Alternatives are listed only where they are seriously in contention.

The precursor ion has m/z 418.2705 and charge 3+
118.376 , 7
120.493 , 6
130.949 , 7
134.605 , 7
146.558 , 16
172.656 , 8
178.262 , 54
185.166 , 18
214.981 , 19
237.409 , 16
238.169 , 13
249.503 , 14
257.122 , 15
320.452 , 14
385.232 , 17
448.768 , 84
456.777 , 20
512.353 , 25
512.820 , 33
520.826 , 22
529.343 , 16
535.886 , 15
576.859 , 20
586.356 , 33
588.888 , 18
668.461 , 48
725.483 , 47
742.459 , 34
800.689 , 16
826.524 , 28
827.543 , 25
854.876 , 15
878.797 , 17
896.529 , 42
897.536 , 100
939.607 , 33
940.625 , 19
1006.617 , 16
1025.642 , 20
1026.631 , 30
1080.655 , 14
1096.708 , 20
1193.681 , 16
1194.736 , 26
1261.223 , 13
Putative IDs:
- IVKGPRGTLRR, confident
Formula: C54H101N21O13
Calculated mass: 1251.7888 Da
Backbone bonds with an ion: 7 of 10
Source protein: Large ribosomal subunit protein uL6 (RPL9, P32969)
Protein's organism: Homo sapiens
Peak identities:
mz,ion
185.17,a2+
448.77,z8++
456.78,y8++
512.35,c5+
512.82,z9++
520.83,y9++
529.34,z4+
586.36,z5+
668.46,c6+
725.48,c7+
742.46,z6+
826.52,c8+
896.53,z8+
897.54,z8+H+
939.61,c9+

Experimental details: Source species: Homo sapiens. Experimental condition: clinical group: acute myeloid leukemia; extract: HLA-bound peptides (immunoprecipitation). The peptides were not produced by a protease digestion step. The technique used to fragment the peptides was EThcD.